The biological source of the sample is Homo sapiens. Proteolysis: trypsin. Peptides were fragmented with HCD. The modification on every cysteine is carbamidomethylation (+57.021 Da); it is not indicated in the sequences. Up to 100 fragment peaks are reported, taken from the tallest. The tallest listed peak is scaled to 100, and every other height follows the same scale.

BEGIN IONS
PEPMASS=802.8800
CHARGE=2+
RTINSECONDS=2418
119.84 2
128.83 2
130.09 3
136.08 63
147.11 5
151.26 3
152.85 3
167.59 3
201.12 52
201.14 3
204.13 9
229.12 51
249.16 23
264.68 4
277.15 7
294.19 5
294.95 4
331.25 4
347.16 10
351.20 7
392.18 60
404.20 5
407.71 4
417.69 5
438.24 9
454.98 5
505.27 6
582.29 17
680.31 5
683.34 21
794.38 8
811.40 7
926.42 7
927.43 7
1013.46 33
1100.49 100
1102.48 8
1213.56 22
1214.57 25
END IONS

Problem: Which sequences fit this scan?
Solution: DIYLSSDQTGSSFGK
How sure: probable, 90%

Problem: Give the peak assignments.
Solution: 147.11 [y1] | 204.13 [y2] | 351.20 [y3] | 438.24 [y4] | 582.29 [y6] | 683.34 [y7] | 811.40 [y8] | 926.42 [y9] | 1013.46 [y10] | 1100.49 [y11] | 1213.56 [y12] | 229.12 [b2] | 392.18 [b3] | 505.27 [b4] | 130.09 [y1-NH3] | 680.31 [y13-NH3++] | 201.12 [a2] | 794.38 [parent-NH3++] | 249.16 [internal-IY-CO] | 277.15 [internal-IY] | 136.08 [immonium Y] | 927.43 [y9 13C] | 1214.57 [y12 13C]